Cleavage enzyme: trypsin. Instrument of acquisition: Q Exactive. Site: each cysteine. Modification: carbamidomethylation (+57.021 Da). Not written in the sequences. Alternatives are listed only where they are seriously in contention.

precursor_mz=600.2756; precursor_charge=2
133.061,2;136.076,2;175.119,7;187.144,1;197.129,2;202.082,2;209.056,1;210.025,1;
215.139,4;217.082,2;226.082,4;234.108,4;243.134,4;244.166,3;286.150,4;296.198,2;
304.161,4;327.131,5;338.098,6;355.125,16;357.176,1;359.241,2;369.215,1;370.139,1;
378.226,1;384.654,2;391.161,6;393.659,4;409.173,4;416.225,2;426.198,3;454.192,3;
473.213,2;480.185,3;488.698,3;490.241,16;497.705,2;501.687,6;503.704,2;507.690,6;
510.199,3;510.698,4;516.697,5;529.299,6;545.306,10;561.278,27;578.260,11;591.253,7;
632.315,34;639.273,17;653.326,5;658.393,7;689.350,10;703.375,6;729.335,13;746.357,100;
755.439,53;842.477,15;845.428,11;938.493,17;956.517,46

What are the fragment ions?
{"175.119": "y1", "209.056": "b2-17", "226.082": "b2", "286.150": "y2-18", "304.161": "y2", "327.131": "a3", "338.098": "b3-17", "355.125": "b3", "426.198": "a4", "454.192": "b4", "473.213": "y3-17", "490.241": "y3", "561.278": "y4", "632.315": "y5", "639.273": "b6", "729.335": "y6-17", "746.357": "y6", "845.428": "y7"}

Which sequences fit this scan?
[Gln->pyro-Glu]-QNEVNAAWER
Confidence: 99%

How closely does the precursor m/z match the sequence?
The deviation from the calculated m/z of 600.2756 is 0.0 ppm.

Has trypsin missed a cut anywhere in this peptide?
It has none.